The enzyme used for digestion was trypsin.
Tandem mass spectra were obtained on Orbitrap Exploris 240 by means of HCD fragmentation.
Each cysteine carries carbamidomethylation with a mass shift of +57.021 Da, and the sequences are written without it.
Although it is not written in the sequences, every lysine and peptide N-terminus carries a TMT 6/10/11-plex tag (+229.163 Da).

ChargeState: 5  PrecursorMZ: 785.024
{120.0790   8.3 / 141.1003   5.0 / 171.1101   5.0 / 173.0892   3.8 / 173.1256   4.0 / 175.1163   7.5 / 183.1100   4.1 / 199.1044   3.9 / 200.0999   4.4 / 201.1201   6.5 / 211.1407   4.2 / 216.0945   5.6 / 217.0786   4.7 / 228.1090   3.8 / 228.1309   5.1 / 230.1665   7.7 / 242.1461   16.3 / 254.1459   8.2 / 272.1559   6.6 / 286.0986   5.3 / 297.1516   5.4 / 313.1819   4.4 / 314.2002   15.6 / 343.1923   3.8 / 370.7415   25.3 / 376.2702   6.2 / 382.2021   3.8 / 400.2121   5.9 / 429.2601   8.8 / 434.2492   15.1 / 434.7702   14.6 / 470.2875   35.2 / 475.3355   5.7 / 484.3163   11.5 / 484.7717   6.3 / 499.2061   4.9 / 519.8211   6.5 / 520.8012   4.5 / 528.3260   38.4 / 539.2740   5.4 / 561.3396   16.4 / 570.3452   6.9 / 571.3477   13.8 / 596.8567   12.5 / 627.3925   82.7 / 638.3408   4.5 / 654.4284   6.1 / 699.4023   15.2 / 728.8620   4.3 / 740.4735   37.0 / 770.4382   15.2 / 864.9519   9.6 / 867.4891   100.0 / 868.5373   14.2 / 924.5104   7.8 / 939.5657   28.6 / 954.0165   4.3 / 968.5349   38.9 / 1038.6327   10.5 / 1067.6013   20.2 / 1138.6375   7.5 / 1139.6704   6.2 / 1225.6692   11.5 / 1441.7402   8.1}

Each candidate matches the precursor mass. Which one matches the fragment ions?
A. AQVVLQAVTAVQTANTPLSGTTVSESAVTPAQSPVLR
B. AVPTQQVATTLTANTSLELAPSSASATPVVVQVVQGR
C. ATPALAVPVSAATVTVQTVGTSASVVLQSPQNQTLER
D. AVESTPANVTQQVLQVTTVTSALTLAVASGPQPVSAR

A
Compare the matched b and y ions: 20 for A, 1 for B, 2 for C and 1 for D.

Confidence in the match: 99%
Assigned peaks:
867.4891: y8
627.3925: b4
968.5349: y9
528.3260: b3
740.4735: b5
939.5657: b7
1067.6013: y10
242.1461: int. LQ
699.4023: y6
770.4382: y7
434.2492: y8++
868.5373: b6
571.3477: y5
1225.6692: y12
484.3163: y4
1038.6327: b8
429.2601: b2
254.1459: int. AVT-H2O
1441.7402: y14
230.1665: intact tag
175.1163: y1
1138.6375: y11
272.1559: int. AVT
201.1201: int. VT
484.7717: y9++
1139.6704: b9
400.2121: int. QAVT
216.0945: int. NT
297.1516: int. PAQ
228.1309: int. QV
171.1101: int. AV
217.0786: int. SE
200.0999: int. QA
313.1819: int. LQA
211.1407: int. PL
183.1100: int. VT-H2O
173.1256: int. VT-CO
199.1044: int. TP
173.0892: int. TA
343.1923: int. AVTA